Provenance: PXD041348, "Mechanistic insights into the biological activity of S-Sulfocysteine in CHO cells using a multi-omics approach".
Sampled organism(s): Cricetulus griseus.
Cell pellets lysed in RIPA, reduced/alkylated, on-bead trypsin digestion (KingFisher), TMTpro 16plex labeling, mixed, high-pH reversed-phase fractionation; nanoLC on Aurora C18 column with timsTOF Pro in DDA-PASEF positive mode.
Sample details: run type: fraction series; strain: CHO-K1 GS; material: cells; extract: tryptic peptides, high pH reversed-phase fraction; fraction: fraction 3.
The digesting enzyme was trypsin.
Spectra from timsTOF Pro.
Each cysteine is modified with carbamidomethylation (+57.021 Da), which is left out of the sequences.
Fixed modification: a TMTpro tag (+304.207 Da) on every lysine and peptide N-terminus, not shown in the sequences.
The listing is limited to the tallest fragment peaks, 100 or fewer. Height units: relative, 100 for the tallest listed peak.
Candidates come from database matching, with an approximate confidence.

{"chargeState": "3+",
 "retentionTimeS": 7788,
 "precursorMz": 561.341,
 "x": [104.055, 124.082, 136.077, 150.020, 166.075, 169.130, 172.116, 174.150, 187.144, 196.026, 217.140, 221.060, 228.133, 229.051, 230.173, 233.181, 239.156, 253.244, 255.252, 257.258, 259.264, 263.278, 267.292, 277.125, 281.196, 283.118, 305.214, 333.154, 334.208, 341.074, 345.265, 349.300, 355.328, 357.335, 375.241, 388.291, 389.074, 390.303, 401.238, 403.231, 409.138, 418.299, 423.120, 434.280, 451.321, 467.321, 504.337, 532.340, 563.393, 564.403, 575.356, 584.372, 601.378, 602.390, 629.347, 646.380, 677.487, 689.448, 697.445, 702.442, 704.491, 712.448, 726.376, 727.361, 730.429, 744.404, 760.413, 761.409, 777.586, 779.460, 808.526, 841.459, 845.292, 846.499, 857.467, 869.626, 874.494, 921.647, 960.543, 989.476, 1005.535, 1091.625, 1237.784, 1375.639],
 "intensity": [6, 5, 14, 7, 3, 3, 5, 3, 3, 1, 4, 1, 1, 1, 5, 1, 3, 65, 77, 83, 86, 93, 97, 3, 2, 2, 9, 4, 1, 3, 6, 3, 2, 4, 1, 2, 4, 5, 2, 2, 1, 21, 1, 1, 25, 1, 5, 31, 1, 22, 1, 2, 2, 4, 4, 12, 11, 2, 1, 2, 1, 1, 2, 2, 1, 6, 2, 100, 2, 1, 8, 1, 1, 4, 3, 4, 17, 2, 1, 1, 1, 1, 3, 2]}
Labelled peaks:
305.214  whole tag
390.303  a(1)
418.299  b(1)
451.321  y(1)
532.340  b(2)
564.403  y(2)
646.380  b(3)
677.487  y(3)
761.409  b(4)
808.526  y(4)
846.499  a(5)
857.467  b(5)-NH3
874.494  b(5)
1005.535  b(6)
Peptide: LNNDIMLIK
Match confidence: 0.99
Alternative assignments: none close
Chemical formula: C63[13C]14H134N14[15N]4O20S; Monoisotopic mass: 1681.0094 Da; Cleavages seen: 8 of 8; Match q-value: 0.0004; Species: Bos taurus; Stretches of unproven order: none